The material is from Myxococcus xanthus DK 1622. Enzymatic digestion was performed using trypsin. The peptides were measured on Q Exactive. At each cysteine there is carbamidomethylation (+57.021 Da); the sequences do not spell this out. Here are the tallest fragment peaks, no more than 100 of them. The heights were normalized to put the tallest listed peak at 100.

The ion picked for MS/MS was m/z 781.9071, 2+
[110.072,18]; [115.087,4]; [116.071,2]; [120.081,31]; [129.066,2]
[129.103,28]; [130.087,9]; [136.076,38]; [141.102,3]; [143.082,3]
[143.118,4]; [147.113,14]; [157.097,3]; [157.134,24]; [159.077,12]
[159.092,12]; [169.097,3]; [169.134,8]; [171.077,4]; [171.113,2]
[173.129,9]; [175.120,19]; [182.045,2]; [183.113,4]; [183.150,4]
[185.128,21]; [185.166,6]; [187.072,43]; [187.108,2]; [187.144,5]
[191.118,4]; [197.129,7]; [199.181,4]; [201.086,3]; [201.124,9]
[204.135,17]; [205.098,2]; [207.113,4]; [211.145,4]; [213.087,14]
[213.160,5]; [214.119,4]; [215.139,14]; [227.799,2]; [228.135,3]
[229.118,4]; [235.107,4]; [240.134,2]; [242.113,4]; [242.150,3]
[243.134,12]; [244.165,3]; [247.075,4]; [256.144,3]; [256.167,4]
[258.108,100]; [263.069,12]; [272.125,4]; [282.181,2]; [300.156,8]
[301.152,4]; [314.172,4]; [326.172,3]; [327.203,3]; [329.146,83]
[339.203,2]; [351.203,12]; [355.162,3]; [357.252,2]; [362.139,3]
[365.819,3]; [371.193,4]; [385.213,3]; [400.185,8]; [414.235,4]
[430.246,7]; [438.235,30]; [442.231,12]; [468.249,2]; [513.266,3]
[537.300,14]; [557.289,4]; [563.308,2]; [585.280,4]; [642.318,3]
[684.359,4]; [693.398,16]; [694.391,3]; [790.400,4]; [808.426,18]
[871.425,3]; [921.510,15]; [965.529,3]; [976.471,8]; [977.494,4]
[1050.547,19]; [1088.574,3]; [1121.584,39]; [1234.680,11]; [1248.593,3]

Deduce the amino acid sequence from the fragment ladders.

A neutral mass of 1561.800 Da follows from the precursor at m/z 781.9071 with charge 2+.

We read the y series from the C-terminus, starting from water plus a proton (19.018):
y1 147.113: +128.095 = K
y2 204.135: +57.022 = G
y3 351.203: +147.068 = F
y4 438.235: +87.032 = S
y5 537.300: +99.065 = V
y 693.398: +156.098 = a gap (could be R, or G + V, in either order)
y 808.426: +115.028 = D
y 921.510: +113.084 = L/I
y 1050.547: +129.037 = E
y 1121.584: +71.037 = A
y 1234.680: +113.096 = L/I
End of the y ladder to MH+: 328.13 = a gap, left open

Reading the b ions from the N-terminus, with a proton (1.007) as the start:
b 187.072: +186.065 = a gap (could be W, or A + D, or E + G, in either order)
b 258.108: +71.036 = A
b 329.146: +71.038 = A
b 442.231: +113.085 = L/I
b 513.266: +71.035 = A

Result: <gap 186.065>AALAELD<gap 156.098>VSFGK, incomplete where a mass is shown. Mass does not tell L from I, so L stands for either.

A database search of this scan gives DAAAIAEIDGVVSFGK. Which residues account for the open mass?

- DA: calculated 186.064, observed 186.065
- GV: calculated 156.090, observed 156.098
Total: 1561.799 Da calculated, 1561.800 Da from the precursor.

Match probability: 99%
Fragment annotation: 147.113 is y_1; 204.135 is y_2; 351.203 is y_3; 438.235 is y_4; 537.300 is y_5; 693.398 is y_7; 808.426 is y_8; 921.510 is y_9; 1050.547 is y_10; 1121.584 is y_11; 1234.680 is y_12; 187.072 is b_2; 258.108 is b_3; 329.146 is b_4; 442.231 is b_5; 513.266 is b_6; 129.103 is y_1-H2O; 130.087 is y_1-NH3; 187.108 is y_2-NH3; 159.077 is a_2; 301.152 is a_4; 414.235 is a_5; 115.087 is internal-AA-CO; 143.082 is internal-AA; 157.097 is internal-GV; 157.134 is internal-AI-CO; 185.128 is internal-AI; 201.086 is internal-AE; 201.124 is internal-ID-CO; 205.098 is internal-FG; 207.113 is internal-SF-CO; 214.119 is internal-AAA; 215.139 is internal-EI-CO; 229.118 is internal-ID; 235.107 is internal-SF; 243.134 is internal-EI; 256.167 is internal-AAI; 272.125 is internal-DGV; 314.172 is internal-IAE; 327.203 is internal-AAAI; 371.193 is internal-DGVV; 120.081 is F immonium